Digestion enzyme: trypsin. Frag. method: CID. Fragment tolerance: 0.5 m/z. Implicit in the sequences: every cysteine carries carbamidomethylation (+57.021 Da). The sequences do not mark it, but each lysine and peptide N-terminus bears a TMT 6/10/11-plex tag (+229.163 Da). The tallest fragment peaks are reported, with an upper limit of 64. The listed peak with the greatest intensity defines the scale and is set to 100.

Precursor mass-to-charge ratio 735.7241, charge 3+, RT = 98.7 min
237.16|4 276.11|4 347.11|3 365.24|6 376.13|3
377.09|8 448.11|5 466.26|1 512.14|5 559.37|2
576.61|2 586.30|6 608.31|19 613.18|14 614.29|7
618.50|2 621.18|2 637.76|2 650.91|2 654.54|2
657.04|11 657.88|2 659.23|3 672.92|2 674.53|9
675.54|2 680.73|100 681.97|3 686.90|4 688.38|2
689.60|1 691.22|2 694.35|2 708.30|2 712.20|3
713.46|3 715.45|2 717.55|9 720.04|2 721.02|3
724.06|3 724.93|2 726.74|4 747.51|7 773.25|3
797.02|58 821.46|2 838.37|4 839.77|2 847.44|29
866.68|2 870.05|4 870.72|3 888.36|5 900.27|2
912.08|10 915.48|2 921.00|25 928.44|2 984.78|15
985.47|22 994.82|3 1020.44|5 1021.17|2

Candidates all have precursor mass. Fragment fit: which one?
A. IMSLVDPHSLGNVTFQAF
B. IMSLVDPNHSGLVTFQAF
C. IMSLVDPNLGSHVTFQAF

IMSLVDPNHSGLVTFQAF, labeled B.

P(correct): 99%
Matched peaks: 237.16 is y2+, 347.11 is y3-H2O+, 512.14 is y4+, 613.18 is y5+, 614.29 is y5+ iso1, 659.23 is y12++, 712.20 is y6+, 747.51 is b12++, 797.02 is b13++, 847.44 is b14++, 888.36 is b6+, 912.08 is b15-H2O++, 921.00 is b15++, 984.78 is b16++, 985.47 is b7+, 1020.44 is b17++